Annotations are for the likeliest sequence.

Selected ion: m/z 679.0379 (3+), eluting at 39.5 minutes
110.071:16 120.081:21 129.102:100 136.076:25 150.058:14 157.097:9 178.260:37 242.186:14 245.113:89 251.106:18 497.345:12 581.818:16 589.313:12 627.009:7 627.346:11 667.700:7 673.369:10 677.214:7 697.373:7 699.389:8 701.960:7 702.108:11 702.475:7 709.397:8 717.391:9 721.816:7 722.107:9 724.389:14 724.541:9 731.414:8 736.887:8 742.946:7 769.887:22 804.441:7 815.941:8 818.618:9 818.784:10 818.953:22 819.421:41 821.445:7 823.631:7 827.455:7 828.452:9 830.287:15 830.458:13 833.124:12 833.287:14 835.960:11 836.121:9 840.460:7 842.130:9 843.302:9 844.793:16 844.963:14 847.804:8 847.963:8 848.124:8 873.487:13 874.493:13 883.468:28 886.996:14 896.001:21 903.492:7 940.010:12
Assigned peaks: [(129.10, "a_2"), (245.11, "y_2"), (819.42, "y_14++"), (883.47, "y_15++"), (769.89, "y_13++"), (896.00, "b_16++"), (120.08, "Imm-F"), (581.82, "y_10++"), (887.00, "b_16-H2O++"), (242.19, "a_3"), (874.49, "b_8 M+1"), (873.49, "b_8"), (589.31, "y_15+++"), (940.01, "y_16++"), (497.35, "b_5"), (627.35, "y_16+++ M+1"), (673.37, "precursor-NH3+++"), (157.10, "b_2"), (627.01, "y_16+++"), (903.49, "y_8")]
Candidate peptides:
1) GVIKVFNDMKVRKSSTPE: 0.90
Theoretical neutral mass: 2034.0932 Da
Precursor mass error: -0.7 ppm
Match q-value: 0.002
From protein: Cofilin-1 (CFL1, P23528)
Residues: 10-27
Species: Homo sapiens
Observed mass: 2034.092 Da

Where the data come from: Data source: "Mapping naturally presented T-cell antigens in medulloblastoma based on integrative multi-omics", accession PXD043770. organism=Homo sapiens. Conditions of this sample: material: brain tumor tissue; clinical group: medulloblastoma; extract: HLA class II immunoprecipitation (Tü39 and L243). Data were acquired on peptides that had not been treated with a protease. Fragmentation: HCD; instrument: Orbitrap Fusion Lumos.